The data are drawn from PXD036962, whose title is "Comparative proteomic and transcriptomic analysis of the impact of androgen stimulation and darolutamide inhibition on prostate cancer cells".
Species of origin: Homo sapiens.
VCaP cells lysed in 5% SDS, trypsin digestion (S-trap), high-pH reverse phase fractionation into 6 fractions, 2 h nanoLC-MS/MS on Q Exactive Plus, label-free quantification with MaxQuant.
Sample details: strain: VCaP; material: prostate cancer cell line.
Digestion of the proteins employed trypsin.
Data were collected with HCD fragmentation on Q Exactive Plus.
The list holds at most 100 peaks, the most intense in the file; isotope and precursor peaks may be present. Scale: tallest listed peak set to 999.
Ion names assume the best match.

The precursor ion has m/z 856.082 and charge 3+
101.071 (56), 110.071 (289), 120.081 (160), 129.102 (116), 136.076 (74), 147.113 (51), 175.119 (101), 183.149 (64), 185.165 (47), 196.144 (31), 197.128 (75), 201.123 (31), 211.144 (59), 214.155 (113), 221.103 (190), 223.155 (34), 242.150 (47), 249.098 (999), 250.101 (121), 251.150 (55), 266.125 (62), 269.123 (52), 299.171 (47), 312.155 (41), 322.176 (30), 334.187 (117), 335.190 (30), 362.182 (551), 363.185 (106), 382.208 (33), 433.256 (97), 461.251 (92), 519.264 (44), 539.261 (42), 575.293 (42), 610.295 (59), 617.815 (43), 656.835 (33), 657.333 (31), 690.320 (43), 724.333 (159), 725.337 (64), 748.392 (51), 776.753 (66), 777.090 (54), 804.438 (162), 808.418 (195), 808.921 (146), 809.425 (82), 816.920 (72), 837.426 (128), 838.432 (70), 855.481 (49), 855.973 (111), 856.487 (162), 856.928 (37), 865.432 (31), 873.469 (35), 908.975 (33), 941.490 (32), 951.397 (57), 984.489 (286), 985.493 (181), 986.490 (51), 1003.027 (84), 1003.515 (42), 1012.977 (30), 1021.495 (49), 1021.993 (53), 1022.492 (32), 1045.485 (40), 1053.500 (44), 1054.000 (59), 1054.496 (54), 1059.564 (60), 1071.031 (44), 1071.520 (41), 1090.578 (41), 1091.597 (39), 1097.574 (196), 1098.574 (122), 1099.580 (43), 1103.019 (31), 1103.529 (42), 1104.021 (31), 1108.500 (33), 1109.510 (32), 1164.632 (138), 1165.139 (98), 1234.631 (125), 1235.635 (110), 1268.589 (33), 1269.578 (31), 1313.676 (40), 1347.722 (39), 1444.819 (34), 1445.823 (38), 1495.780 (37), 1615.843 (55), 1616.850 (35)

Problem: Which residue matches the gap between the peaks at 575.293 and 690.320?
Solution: Taking the difference yields 115.027, in agreement with aspartate (D), residue mass 115.027.

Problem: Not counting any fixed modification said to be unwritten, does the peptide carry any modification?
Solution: Yes. To report: cyclisation to pyroglutamate on the N-terminus and oxidation on M7.

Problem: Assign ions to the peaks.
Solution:
- 101.071: immonium Q
- 110.071: immonium H
- 120.081: immonium F
- 136.076: immonium Y
- 175.119: y1
- 221.103: a2
- 223.155: int(HI-CO)
- 249.098: b2
- 250.101: b2 iso1
- 251.150: int(HI)
- 269.123: int(NPG)
- 299.171: int(INA)
- 334.187: a3
- 335.190: a3 iso1
- 362.182: b3
- 363.185: b3 iso1
- 382.208: int(PGNL)
- 433.256: a4
- 461.251: b4
- 519.264: int(PGNLH)
- 539.261: y4
- 575.293: b5
- 610.295: y5
- 617.815: y10 2+
- 690.320: b6
- 724.333: y6
- 725.337: y6 iso1
- 808.418: y14 2+
- 808.921: y14 2+ iso1
- 809.425: y14 2+ iso2
- 837.426: y7
- 838.432: y7 iso1
- 865.432: y15 2+
- 951.397: b8
- 984.489: y8
- 985.493: y8 iso1
- 986.490: y8 iso2
- 1021.495: y18-CH4SO 2+
- 1021.993: y18-CH4SO 2+ iso1
- 1022.492: y18-CH4SO 2+ iso2
- 1053.500: y18 2+
- 1054.000: y18 2+ iso1
- 1054.496: y18 2+ iso2
- 1071.031: y19-CH4SO 2+
- 1097.574: y9
- 1098.574: y9 iso1
- 1099.580: y9 iso2
- 1103.019: y19 2+
- 1103.529: y19 2+ iso1
- 1104.021: y19 2+ iso2
- 1234.631: y10
- 1235.635: y10 iso1
- 1347.722: y11
- 1615.843: y14
- 1616.850: y14 iso1

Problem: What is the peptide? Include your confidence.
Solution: (-17.03)-QHIVNDM(+15.99)NPGNLHLFINAYNSR
Certainty: 99%

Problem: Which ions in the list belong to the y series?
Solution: y1, y4, y5, y6, y7, y8, y9, y10, y11, y14, y15, y18 and y19.

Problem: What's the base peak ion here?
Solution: The peak at m/z 249.098 belongs to b2, i.e. the first 2 residues (QH), charge 1+.

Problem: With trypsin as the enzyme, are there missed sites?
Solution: None were missed.

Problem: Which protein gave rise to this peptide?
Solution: Protein NDRG1 (NDRG1, Q92597), residues 213 to 234.